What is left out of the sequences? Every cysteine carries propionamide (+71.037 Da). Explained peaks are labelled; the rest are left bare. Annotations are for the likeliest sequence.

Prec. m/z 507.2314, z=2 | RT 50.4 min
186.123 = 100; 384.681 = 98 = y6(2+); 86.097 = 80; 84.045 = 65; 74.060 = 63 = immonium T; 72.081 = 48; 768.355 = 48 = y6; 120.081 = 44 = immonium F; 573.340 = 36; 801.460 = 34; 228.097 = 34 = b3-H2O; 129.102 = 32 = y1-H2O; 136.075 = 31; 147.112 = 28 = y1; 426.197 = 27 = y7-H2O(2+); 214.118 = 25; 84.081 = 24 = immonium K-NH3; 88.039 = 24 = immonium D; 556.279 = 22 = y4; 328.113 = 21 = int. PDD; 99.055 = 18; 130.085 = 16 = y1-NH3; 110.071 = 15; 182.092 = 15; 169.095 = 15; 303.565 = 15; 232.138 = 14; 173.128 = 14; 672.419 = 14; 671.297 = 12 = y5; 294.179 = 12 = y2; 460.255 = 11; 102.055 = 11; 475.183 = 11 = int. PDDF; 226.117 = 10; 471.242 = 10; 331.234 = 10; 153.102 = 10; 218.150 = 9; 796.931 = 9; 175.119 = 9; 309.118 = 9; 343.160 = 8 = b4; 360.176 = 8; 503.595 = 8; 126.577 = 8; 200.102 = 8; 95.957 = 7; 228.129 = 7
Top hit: GSTPDDFFK
Estimated confidence: 99%
Calculated monoisotopic mass: 1012.4502 Da; Matched intensity: 43%; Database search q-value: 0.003; Measured neutral mass: 1012.448 Da

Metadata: Taxonomy: Bos taurus. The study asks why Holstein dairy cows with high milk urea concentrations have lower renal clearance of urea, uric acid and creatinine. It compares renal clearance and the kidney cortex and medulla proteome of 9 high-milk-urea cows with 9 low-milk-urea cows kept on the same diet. Sample conditions: strain: German Holstein; material: kidney cortex and medulla; medium: total mixed ration, 15% crude protein. Digestion enzyme: trypsin. The mass spectrometer was Q Exactive HF.